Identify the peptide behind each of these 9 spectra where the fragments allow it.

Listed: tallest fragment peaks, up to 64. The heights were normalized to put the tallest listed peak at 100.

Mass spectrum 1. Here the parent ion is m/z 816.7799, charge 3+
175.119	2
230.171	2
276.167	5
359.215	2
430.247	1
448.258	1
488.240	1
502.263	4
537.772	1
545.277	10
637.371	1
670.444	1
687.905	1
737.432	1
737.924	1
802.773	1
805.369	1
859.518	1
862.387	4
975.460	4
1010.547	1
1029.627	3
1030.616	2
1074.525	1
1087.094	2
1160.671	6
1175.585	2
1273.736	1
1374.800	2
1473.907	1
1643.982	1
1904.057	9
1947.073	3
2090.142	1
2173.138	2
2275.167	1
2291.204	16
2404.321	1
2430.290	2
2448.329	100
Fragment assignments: y1 +R = 175.119, y2 +T = 276.167, y4 +PE = 502.263, y5 +K(tmt) = 859.518, y7 +GL = 1029.627, y8 +M = 1160.671, y9 +I = 1273.736, y9²⁺ = 637.371, y10 +T = 1374.800, y10²⁺ = 687.905, y11²⁺ +V = 737.432, y13 +GI = 1643.982, y15 +ME = 1904.057, y17 +AN(deam) = 2090.142, b1 +(tmt)-E = 359.215, b2 +A = 430.247, b3 +N(deam) = 545.277, b5 +ME = 805.369, b6 +G = 862.387, b7 +I = 975.460, b8 +V = 1074.525, b9 +T = 1175.585, b14 = 1947.073, b16 +PE = 2173.138, b16²⁺ = 1087.094, precursor = 2448.329, tag ion = 230.171
Peptide call: (tmt)-EAN(deam)MEGIVTIMGLK(tmt)PETR
Conf.: 99%

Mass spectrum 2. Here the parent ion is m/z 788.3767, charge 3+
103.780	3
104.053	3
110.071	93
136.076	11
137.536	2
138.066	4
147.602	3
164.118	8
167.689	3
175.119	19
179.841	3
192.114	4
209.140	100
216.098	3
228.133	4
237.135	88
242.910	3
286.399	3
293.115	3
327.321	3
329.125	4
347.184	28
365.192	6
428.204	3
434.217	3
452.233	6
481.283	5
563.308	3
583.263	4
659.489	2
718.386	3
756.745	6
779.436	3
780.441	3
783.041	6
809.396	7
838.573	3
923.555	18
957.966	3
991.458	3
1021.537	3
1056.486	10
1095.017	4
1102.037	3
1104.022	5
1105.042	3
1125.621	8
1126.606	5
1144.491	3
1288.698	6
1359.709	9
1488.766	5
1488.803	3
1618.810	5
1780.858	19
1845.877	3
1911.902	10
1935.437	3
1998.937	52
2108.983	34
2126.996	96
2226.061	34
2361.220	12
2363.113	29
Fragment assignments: y1 +R = 175.119, y5 = 923.555, y7 +SD = 1125.621, y7²⁺ = 563.308, y9 +AY = 1359.709, y10 +E = 1488.766, y11²⁺ +E = 809.396, y12 +Y = 1780.858, y13 +M = 1911.902, y14 +S = 1998.937, y15 +Q = 2126.996, y16 +V = 2226.061, b2 +HV = 237.135, b3 +Q = 365.192, b4 +S = 452.233, b5 +M = 583.263, b16²⁺ = 1095.017, y6-NH3 = 1021.537, y14-NH3²⁺ = 991.458, y15-H2O = 2108.983, b3-H2O = 347.184, b4-H2O = 434.217, a2 = 209.140, precursor = 2363.113, internal QS = 216.098, internal VQ = 228.133, internal YE = 293.115, imm. M = 104.053, imm. H = 110.071, imm. Y = 136.076
Peptide call: HVQSMYEEAYSDYLK(tmt)DR
Conf.: 99%

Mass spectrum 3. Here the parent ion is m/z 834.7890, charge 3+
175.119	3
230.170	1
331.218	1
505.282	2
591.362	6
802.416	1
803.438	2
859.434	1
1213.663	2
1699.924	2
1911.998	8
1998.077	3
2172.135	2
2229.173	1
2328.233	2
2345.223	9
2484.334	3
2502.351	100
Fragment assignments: y1 +R = 175.119, y5 = 591.362, y7 +PD = 803.438, y20 = 1998.077, y22 +SS = 2172.135, b1 +(tmt)-T = 331.218, b3 +SS = 505.282, b6 +PAQ(deam) = 802.416, b7 +G = 859.434, b16 = 1699.924, b18 +PD = 1911.998, b21 +LGF = 2229.173, b22 +V = 2328.233, y11-NH3 = 1213.663, precursor = 2502.351, tag ion = 230.170
Peptide call: (tmt)-TSSPAQ(deam)GVGASVSALRPDLGFVR
Conf.: 85%

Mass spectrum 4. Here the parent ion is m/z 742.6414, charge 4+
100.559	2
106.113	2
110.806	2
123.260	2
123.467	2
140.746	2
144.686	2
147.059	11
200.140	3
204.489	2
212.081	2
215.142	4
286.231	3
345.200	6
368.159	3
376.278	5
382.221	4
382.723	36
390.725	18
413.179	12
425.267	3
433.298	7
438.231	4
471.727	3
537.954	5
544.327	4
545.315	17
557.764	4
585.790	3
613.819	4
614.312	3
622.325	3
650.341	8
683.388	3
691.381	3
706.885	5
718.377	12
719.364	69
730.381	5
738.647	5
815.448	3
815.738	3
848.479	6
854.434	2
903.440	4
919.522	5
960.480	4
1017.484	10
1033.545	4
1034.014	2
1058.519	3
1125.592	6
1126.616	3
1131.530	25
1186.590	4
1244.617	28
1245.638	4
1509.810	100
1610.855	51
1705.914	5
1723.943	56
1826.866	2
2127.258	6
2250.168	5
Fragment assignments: y1 +K(tmt) = 376.278, y4 +C(pam)HQ = 815.448, y6 +QD = 1058.519, y7 +Q = 1186.590, y8²⁺ +L = 650.341, y9²⁺ +L = 706.885, y10 +P = 1509.810, y11 +T = 1610.855, y12 +L = 1723.943, b1 +(tmt)-N(deam) = 345.200, b3 +SL = 545.315, b4 +C(pam) = 719.364, b6 +PS = 903.440, b7 +G = 960.480, b8 +G = 1017.484, b9 +N = 1131.530, b10 +I = 1244.617, y12-H2O = 1705.914, internal LT = 215.142, internal PSGGN = 413.179
Peptide call: (tmt)-N(deam)SLC(pam)PSGGNILTPLLQQDC(pam)HQK(tmt)
Conf.: 99%

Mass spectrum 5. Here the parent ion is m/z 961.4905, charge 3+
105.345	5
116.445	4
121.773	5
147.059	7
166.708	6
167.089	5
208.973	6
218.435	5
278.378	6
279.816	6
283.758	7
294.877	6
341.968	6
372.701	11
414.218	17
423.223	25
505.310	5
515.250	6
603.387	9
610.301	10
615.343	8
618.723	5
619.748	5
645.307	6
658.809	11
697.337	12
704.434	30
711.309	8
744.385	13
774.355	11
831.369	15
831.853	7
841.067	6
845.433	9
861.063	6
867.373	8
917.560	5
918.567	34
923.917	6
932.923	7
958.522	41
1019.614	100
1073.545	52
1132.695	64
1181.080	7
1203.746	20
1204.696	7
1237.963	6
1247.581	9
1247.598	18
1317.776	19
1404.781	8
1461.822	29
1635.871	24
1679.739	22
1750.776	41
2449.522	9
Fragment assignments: y5 = 603.387, y6 +T = 704.434, y8 +TL = 918.567, y9 +T = 1019.614, y10 +L = 1132.695, y11 +A = 1203.746, y12 +N = 1317.776, y13 +S = 1404.781, y14 +G = 1461.822, y15 +C(pam) = 1635.871, b3 +(tmt)-TFH = 615.343, b4 +E = 744.385, b4²⁺ = 372.701, b5 +T = 845.433, b5²⁺ = 423.223, b6 +L = 958.522, b7 +N(deam) = 1073.545, b8 +C(pam) = 1247.598, b12 = 1679.739, b13 +A = 1750.776, b5-H2O²⁺ = 414.218, b11-H2O²⁺ = 774.355, b12-H2O²⁺ = 831.369, b12-NH3²⁺ = 831.853, b13-NH3²⁺ = 867.373, b14-NH3²⁺ = 923.917
Peptide call: (tmt)-TFHETLN(deam)C(pam)C(pam)GSNALTTLTTTILR
Conf.: 99%

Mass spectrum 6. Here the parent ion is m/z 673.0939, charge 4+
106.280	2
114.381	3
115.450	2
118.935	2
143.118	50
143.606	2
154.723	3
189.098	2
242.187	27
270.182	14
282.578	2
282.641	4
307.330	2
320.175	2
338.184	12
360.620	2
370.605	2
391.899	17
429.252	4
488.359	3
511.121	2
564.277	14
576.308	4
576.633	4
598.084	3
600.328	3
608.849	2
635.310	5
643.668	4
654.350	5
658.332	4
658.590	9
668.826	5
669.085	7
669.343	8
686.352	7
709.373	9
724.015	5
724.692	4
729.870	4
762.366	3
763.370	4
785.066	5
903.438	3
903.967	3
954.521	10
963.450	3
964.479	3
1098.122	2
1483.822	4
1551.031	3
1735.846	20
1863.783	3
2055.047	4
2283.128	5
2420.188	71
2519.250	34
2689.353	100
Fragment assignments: y2 +YR = 338.184, y4 +PE = 564.277, y4²⁺ = 282.641, y5 +A = 635.310, y6 +Q = 763.370, y8 +AE = 963.450, b10 = 1483.822, b12³⁺ +QD = 576.308, b15 +AEQ = 2055.047, b16³⁺ +A = 709.373, precursor-NH3⁴⁺ = 668.826, precursor = 2689.353
Peptide call: (tmt)-VVHLYRNGK(lac)DQDAEQAPEYR
Conf.: 30%

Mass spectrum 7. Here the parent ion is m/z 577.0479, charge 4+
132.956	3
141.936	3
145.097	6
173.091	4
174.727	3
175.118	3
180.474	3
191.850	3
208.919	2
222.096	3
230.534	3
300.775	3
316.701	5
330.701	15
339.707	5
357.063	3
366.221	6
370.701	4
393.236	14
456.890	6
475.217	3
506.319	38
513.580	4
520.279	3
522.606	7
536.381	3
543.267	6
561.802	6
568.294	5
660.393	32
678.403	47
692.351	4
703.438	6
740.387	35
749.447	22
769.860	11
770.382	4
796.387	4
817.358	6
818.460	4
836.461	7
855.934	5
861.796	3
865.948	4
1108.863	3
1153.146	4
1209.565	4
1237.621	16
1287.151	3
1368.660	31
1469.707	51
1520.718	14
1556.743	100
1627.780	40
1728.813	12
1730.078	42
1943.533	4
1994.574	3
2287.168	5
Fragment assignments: no ion series assigned
Peptide call: no reliable match

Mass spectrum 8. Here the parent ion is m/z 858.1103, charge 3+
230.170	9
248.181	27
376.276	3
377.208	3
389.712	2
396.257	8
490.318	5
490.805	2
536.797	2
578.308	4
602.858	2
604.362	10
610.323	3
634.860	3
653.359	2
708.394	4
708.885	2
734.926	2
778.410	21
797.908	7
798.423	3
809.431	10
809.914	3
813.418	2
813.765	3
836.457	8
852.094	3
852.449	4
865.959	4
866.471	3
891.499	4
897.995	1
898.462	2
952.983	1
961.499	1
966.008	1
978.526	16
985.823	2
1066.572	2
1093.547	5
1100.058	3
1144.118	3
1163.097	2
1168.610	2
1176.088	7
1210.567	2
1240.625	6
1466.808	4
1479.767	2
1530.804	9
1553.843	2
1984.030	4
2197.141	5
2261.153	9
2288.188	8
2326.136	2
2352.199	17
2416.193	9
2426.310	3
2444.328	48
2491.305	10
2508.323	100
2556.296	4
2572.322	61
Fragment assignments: y1 +K(tmt) = 376.276, y2 +N = 490.318, y3 +N = 604.362, y4 +C(pam) = 778.410, y4²⁺ = 389.712, y5 +I = 891.499, y6 +S = 978.526, y7 +D = 1093.547, y8 +F = 1240.625, b1 +(tmt)-M(ox) = 377.208, y6-NH3 = 961.499, precursor-CH4SO³⁺ = 836.457, tag ion = 230.170
Peptide call: (tmt)-M(ox)HESMK(tmt)LFDSIC(pam)NNK(tmt) selected as M+1
Conf.: 90%

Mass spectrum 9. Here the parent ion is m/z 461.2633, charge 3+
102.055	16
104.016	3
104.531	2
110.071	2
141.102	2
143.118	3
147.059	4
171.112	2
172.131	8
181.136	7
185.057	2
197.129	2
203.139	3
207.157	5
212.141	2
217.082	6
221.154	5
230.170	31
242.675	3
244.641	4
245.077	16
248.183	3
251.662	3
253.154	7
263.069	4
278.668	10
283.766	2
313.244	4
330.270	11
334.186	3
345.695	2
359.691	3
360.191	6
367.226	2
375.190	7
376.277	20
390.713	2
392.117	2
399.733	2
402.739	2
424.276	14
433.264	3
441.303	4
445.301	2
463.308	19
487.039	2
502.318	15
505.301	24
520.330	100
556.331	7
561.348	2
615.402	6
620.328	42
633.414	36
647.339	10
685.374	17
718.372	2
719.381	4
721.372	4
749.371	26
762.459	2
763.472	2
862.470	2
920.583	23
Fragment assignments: y1 +K(tmt) = 376.277, y2 +S = 463.308, y3 +G = 520.330, y4 +L = 633.414, y5 +E = 762.459, b2 +K(tmt)M(ox) = 505.301, b2²⁺ = 253.154, b3 +D = 620.328, b4 +E = 749.371, b4²⁺ = 375.190, y2-H2O = 445.301, y3-H2O = 502.318, y3-H2O²⁺ = 251.662, y4-H2O = 615.402, b2-CH4SO = 441.303, b2-NH3²⁺ = 244.641, b3-CH4SO = 556.331, b4-CH4SO = 685.374, a1 = 330.270, a4 = 721.372, internal LG-CO = 143.118, internal LG = 171.112, internal DE-CO = 217.082, internal DE = 245.077, internal M(ox)D = 263.069, imm. E = 102.055, tag ion = 230.170
Peptide call: K(tmt)M(ox)DELGSK(tmt)
Conf.: 85%

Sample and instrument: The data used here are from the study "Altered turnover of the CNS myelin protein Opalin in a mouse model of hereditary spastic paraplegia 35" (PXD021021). Sample species: Mus musculus. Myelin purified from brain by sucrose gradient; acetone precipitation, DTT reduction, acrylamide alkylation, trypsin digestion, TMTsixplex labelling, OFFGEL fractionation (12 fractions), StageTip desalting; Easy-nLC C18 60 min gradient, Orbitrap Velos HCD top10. Proteins were cut into peptides with trypsin. Analysis was carried out on LTQ Orbitrap Velos. Processing: isotope clusters collapsed and converted to charge 1; other peaks left as measured.